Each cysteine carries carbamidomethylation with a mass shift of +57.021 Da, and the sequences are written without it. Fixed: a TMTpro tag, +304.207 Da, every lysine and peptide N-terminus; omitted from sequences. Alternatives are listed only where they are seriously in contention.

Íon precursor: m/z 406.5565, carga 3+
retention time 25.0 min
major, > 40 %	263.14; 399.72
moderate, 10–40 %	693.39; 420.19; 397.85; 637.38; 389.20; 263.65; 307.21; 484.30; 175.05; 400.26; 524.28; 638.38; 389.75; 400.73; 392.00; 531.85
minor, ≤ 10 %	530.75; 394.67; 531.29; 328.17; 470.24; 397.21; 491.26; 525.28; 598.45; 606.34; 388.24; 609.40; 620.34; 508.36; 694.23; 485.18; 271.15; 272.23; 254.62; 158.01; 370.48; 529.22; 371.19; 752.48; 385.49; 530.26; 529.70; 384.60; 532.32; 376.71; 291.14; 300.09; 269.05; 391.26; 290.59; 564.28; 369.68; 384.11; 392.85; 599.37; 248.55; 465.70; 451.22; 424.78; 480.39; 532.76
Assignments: 175.05 = y1, 263.14 = y4^2+, 328.17 = y5^2+, 399.72 = y7^2+, 420.19 = b1, 564.28 = b3, 693.39 = b4, 694.23 = b4 isotope
Peptide call: DSGEPRPR
Estimated confidence: very high, 99%
Mods: only the fixed ones | Formula: C44[13C]7H85N15[15N]2O17 | Theoretical neutral mass: 1216.6485 Da | Mass error: -0.7 ppm | Species: Streptomyces formicae | Observed mass: 1216.648 Da

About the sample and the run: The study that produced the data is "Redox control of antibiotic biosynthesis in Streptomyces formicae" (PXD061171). This sample is of Streptomyces formicae origin. Conditions of this sample: material: whole-cell biomass; medium: SFM agar; time: 5 days growth. The digesting enzyme was trypsin. Instrument: Orbitrap Eclipse; fragmentation: CID. Fragment tolerance: 0.5 m/z.